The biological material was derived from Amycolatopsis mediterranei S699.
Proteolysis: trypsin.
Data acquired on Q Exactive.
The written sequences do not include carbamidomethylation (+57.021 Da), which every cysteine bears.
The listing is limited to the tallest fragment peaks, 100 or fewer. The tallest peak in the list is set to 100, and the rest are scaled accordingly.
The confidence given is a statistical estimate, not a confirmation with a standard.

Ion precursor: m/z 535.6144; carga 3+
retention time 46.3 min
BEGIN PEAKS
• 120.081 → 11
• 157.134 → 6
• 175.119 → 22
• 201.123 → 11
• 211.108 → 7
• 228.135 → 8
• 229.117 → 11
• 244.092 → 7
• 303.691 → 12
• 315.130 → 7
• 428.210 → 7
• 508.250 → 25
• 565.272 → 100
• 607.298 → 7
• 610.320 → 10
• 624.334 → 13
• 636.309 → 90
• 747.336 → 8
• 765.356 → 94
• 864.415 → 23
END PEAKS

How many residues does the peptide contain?
Its length is 15 residues.

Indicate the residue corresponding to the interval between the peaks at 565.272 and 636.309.
The peaks are 71.037 apart, matching alanine (A) with residue mass 71.037.

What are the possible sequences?
1. LNEALTVVEAGGFER 99%

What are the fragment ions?
120.081 = imm F; 175.119 = y1; 201.123 = internal-TV; 211.108 = b2-17; 228.135 = b2; 229.117 = internal-VE; 244.092 = internal-NE; 315.130 = internal-NEA; 428.210 = b4; 508.250 = y4; 565.272 = y5; 624.334 = b6-18; 636.309 = y6; 747.336 = y7-18; 765.356 = y7; 864.415 = y8

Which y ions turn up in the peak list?
y1, y4, y5, y6, y7 and y8.